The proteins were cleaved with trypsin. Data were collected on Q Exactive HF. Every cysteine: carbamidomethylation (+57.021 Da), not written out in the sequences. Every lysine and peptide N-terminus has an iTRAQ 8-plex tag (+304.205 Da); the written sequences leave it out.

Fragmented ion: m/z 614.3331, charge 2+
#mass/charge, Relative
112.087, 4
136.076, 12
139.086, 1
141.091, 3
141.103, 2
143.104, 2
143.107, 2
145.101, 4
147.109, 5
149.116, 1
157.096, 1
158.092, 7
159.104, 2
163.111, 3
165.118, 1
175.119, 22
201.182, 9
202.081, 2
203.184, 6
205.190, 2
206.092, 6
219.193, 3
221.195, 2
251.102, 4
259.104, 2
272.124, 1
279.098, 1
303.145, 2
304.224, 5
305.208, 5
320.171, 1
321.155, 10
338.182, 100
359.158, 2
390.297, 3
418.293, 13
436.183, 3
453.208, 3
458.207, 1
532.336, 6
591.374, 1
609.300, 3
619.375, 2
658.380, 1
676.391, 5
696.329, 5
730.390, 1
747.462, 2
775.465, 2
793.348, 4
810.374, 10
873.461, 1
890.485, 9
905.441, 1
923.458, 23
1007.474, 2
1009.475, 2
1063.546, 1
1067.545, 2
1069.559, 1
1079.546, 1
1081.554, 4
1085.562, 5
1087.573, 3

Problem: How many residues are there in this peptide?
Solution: The peptide has 8 residues.

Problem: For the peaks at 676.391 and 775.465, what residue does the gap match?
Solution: Taking the difference yields 99.074, in agreement with valine (V), residue mass 99.068.

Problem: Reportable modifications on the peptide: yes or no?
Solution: Modifications to report: none.

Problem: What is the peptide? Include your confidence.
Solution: {"LNSGVDYR": "99%"}

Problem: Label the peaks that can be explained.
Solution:
m/z 175.12: y1 +R
m/z 338.18: y2 +Y
m/z 453.21: y3 +D
m/z 609.30: y5 +GV
m/z 696.33: y6 +S
m/z 810.37: y7 +N
m/z 418.29: b1 +L
m/z 532.34: b2 +N
m/z 619.38: b3 +S
m/z 676.39: b4 +G
m/z 775.47: b5 +V
m/z 890.49: b6 +D
m/z 158.09: y1-17
m/z 320.17: y2-18
m/z 321.16: y2-17
m/z 436.18: y3-17
m/z 793.35: y7-17
m/z 658.38: b4-18
m/z 873.46: b6-17
m/z 390.30: a1
m/z 591.37: a3
m/z 747.46: a5
m/z 157.10: int. GV
m/z 202.08: int. NS
m/z 251.10: int. DY-28
m/z 259.10: int. NSG
m/z 272.12: int. GVD
m/z 279.10: int. DY
m/z 359.16: int. SGVD
m/z 112.09: imm. R-17
m/z 136.08: imm. Y

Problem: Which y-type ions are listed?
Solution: y1, y2, y3, y5, y6 and y7.

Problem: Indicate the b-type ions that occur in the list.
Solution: b1, b2, b3, b4, b5 and b6.